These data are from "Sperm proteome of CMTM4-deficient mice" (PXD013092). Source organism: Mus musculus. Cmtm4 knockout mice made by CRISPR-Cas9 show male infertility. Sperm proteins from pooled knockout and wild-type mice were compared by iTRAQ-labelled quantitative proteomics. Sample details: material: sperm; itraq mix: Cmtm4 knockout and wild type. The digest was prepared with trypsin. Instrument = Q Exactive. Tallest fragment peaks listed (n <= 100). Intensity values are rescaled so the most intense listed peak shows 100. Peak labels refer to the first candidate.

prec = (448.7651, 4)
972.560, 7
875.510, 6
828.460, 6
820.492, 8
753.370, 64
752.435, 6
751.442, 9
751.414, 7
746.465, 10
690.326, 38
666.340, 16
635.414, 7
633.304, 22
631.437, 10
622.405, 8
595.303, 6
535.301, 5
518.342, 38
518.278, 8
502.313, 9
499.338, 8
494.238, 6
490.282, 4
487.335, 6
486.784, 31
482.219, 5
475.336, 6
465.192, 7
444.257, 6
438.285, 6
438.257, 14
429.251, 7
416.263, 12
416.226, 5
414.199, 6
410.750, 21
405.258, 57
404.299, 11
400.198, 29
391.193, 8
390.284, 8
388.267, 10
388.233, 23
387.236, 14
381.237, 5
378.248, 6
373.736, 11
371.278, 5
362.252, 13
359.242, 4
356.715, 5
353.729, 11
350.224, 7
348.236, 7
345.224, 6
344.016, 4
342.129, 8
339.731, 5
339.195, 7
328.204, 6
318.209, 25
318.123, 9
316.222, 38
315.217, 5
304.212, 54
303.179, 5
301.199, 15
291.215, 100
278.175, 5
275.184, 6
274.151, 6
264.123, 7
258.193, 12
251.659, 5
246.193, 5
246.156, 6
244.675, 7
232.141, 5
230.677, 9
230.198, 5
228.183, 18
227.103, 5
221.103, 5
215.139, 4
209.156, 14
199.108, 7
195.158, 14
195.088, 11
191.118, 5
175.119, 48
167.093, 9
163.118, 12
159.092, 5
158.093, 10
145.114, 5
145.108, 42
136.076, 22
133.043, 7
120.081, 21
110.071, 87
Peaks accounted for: y1 +R (175.119), y4 +ALK[iTRAQ4plex] (631.437), y4²⁺ (316.222), y5 +D (746.465), y5²⁺ (373.736), y6 +E (875.510), y6²⁺ (438.257), y7 +P (972.560), y7²⁺ (486.784), b1²⁺ +[iTRAQ4plex]-K[iTRAQ4plex] (209.156), b2²⁺ +A (244.675), b3 +F (635.414), b3²⁺ (318.209), b4²⁺ +A (353.729), b5 +N (820.492), b5²⁺ (410.750), y1-NH3 (158.093), y6-H2O²⁺ (429.251), int(PED) (342.129), immonium F (120.081), whole tag (145.108)
Leading candidate: [iTRAQ4plex]-K[iTRAQ4plex]AFANPEDALK[iTRAQ4plex]R
Reliability: 0.99
Modifications: an iTRAQ 4-plex tag on the N-terminus, an iTRAQ 4-plex tag on K1 and an iTRAQ 4-plex tag on K11; Calculated monoisotopic mass: 1791.0368 Da; Error: -3.1 ppm; Share of listed intensity explained: 26%; Bonds covered: 9 of 11; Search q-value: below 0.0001; From protein: Prostaglandin E synthase (Ptges, Q9JM51); Protein's organism: Mus musculus; Precursor neutral mass: 1791.031 Da; Residues the ladder does not order: A9-K11